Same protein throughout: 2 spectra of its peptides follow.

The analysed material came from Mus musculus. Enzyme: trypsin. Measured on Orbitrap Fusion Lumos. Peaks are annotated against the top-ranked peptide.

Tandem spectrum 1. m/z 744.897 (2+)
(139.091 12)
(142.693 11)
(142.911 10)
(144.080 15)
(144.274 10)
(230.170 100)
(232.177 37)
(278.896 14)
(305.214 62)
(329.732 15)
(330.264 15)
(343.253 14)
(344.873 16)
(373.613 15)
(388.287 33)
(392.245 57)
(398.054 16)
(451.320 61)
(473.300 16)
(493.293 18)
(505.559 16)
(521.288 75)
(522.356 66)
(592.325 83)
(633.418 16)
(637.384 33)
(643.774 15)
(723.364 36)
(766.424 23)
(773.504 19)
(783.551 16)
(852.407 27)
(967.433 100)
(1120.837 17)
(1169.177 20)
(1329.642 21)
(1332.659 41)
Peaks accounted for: {"451.320": "y1 +K[+304.2071]", "522.356": "y2 +A", "637.384": "y3 +D", "766.424": "y4 +E", "392.245": "b1 +[+304.2071]-S", "521.288": "b2 +E", "592.325": "b3 +A", "723.364": "b4 +M", "852.407": "b5 +E", "967.433": "b6 +D", "493.293": "a2", "305.214": "intact tag"}
Sequence: [+304.2071]-SEAMEDAK[+304.2071] - 99%

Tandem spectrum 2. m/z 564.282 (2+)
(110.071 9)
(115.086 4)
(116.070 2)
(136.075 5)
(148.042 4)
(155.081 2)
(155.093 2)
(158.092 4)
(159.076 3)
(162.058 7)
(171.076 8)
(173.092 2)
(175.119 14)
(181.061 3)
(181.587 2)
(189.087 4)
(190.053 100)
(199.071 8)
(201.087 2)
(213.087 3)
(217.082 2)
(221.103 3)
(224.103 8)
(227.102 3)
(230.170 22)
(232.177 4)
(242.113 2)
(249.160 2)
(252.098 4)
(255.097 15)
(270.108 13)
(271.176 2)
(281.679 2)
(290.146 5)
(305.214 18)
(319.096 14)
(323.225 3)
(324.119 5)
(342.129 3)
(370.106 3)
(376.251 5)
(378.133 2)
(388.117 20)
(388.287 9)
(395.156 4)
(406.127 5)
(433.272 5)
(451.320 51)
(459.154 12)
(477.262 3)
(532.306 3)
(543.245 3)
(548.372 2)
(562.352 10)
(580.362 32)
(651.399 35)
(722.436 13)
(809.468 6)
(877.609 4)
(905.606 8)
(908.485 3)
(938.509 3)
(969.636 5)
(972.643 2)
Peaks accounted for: {"451.320": "y1 +K[+304.2071]", "580.362": "y2 +E", "651.399": "y3 +A", "722.436": "y4 +A", "809.468": "y5 +S", "938.509": "y6 +E", "190.053": "b1 +[+42.0106]-M[+15.9949]", "319.096": "b2 +E", "406.127": "b3 +S", "562.352": "y2-H2O", "255.097": "b2-CH4SO", "342.129": "b3-CH4SO", "388.117": "b3-H2O", "459.154": "b4-H2O", "162.058": "a1", "378.133": "a3", "159.076": "int(SA)", "173.092": "int(AE-CO)", "189.087": "int(ES-CO)", "199.071": "int(ES-H2O)", "201.087": "int(AE)", "217.082": "int(ES)", "305.214": "intact tag"}
Sequence: [+42.0106]-M[+15.9949]ESAAEK[+304.2071] - 99%

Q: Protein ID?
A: Box C/D snoRNA protein 1 (Znhit6, Q3UFB2).

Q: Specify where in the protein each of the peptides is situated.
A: MESAAEK (1-7), SEAMEDAK (182-189).

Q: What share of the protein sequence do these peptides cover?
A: 15/460 residues (3%).